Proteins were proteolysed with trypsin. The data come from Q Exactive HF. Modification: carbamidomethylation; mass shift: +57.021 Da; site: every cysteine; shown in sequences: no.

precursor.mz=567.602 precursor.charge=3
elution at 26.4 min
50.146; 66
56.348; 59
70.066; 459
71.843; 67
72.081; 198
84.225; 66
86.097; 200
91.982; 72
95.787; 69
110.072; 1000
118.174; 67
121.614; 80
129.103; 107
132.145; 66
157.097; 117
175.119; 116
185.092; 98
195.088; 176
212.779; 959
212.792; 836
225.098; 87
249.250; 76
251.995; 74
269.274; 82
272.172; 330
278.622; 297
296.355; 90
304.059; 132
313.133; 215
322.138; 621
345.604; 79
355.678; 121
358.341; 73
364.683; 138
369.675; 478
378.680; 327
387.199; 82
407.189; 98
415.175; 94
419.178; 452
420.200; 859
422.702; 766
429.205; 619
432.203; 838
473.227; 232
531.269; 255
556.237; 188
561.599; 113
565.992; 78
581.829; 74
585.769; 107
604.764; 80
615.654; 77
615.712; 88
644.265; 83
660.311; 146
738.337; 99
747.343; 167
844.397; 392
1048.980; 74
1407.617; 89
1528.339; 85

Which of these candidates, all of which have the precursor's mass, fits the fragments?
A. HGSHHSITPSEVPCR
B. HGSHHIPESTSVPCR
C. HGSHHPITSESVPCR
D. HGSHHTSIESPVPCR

A, that is, HGSHHSITPSEVPCR. b and y ion matches: 16 for A, 8 for B, 9 for C and 11 for D.

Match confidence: almost certain
Fragment assignments: 175.119 (y1), 432.203 (y3), 531.269 (y4), 660.311 (y5), 747.343 (y6), 844.397 (y7), 422.702 (y7(2+)), 473.227 (y8(2+)), 195.088 (b2), 419.178 (b4), 556.237 (b5), 278.622 (b5(2+)), 322.138 (b6(2+)), 378.680 (b7(2+)), 429.205 (b8(2+)), 585.769 (b11(2+)), 415.175 (y3-17), 313.133 (b6-18(2+)), 738.337 (b7-18), 369.675 (b7-18(2+)), 420.200 (b8-18(2+)), 561.599 (precursor-18(3+)), 157.097 (int. PS-28), 185.092 (int. PS), 225.098 (int. SH), 70.066 (P immonium), 72.081 (V immonium), 86.097 (L/I immonium), 110.072 (H immonium)